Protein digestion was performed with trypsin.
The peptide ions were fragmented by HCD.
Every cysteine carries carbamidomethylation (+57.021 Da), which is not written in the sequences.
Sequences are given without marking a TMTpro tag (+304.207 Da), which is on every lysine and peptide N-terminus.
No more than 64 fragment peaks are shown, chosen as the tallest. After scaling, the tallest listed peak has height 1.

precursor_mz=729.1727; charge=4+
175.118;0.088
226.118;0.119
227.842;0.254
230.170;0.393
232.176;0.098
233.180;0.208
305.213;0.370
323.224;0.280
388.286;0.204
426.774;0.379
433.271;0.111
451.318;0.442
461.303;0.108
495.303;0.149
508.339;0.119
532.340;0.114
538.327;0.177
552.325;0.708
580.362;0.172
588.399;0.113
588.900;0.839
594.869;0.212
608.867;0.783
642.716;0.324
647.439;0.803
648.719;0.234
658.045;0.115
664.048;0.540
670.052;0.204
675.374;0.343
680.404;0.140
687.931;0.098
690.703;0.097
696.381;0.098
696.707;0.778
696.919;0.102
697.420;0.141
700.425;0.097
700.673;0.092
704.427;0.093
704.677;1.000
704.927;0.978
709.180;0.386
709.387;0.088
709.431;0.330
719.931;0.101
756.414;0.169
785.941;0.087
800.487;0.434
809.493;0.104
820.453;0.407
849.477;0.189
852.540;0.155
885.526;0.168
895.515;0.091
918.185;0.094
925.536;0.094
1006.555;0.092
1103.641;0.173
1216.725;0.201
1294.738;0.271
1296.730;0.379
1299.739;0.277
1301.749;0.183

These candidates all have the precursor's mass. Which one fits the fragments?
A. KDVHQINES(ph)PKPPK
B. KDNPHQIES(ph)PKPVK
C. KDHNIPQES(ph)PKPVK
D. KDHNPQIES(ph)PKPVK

Chosen: C (KDHNIPQES(ph)PKPVK).

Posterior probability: 0.99
Peak identities: 226.118: internal-PQ, 305.213: whole tag, 426.774: b2^2, 451.318: y1, 495.303: b3^2, 552.325: b4^2, 588.900: y5^2, 608.867: b5^2, 647.439: y3, 687.931: y7-H3PO4^2, 704.677: precursor-H3PO4^4, 704.927: precursor-H3PO4^4 isotope, 756.414: b11^3, 785.941: b8^2, 800.487: y9-H3PO4^2, 820.453: b9-H3PO4^2, 849.477: y9^2, 852.540: b2, 1103.641: b4, 1216.725: b5